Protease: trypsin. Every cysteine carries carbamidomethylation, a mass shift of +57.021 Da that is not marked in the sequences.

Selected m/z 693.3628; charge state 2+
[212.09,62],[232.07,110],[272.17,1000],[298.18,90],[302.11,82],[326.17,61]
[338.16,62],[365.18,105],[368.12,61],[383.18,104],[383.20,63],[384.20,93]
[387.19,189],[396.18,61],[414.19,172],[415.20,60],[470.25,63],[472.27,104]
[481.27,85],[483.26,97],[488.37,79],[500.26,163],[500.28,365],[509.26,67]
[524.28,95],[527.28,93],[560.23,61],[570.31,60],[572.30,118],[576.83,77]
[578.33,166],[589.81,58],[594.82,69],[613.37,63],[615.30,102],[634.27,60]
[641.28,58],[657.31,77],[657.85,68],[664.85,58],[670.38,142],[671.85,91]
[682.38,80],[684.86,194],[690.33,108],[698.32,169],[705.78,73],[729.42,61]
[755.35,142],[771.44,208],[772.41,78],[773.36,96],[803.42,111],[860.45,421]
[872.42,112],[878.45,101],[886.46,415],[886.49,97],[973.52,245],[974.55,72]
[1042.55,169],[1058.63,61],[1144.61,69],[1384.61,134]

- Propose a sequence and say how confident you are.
    ELTGVDTGILDPR, near certain

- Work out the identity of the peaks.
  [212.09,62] [?],[232.07,110] [?],[272.17,1000] [y2],[298.18,90] [?],[302.11,82] [?],[326.17,61] [b3-H2O]
[338.16,62] [?],[365.18,105] [?],[368.12,61] [?],[383.18,104] [?],[383.20,63] [b4-H2O],[384.20,93] [?]
[387.19,189] [internal-DTGI],[396.18,61] [?],[414.19,172] [?],[415.20,60] [?],[470.25,63] [?],[472.27,104] [a5]
[481.27,85] [?],[483.26,97] [y4-NH3],[488.37,79] [?],[500.26,163] [?],[500.28,365] [b5],[509.26,67] [?]
[524.28,95] [?],[527.28,93] [?],[560.23,61] [?],[570.31,60] [?],[572.30,118] [y11++],[576.83,77] [?]
[578.33,166] [?],[589.81,58] [?],[594.82,69] [?],[613.37,63] [y5],[615.30,102] [b6],[634.27,60] [?]
[641.28,58] [?],[657.31,77] [?],[657.85,68] [?],[664.85,58] [?],[670.38,142] [y6],[671.85,91] [?]
[682.38,80] [?],[684.86,194] [prec-NH3++],[690.33,108] [?],[698.32,169] [b7-H2O],[705.78,73] [?],[729.42,61] [?]
[755.35,142] [b8-H2O],[771.44,208] [y7],[772.41,78] [?],[773.36,96] [b8],[803.42,111] [?],[860.45,421] [?]
[872.42,112] [?],[878.45,101] [?],[886.46,415] [b9],[886.49,97] [?],[973.52,245] [?],[974.55,72] [?]
[1042.55,169] [y10],[1058.63,61] [?],[1144.61,69] [?],[1384.61,134] [?]

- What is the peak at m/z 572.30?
  m/z: 572.30 | Ion: y11++ | Description: the last 11 residues (TGVDTGILDPR), charge 2+

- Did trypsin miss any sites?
  Zero.

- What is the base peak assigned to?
  The peak at m/z 272.17 belongs to y2, i.e. the last 2 residues (PR), charge 1+.

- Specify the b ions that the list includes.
  b5, b6, b8 and b9.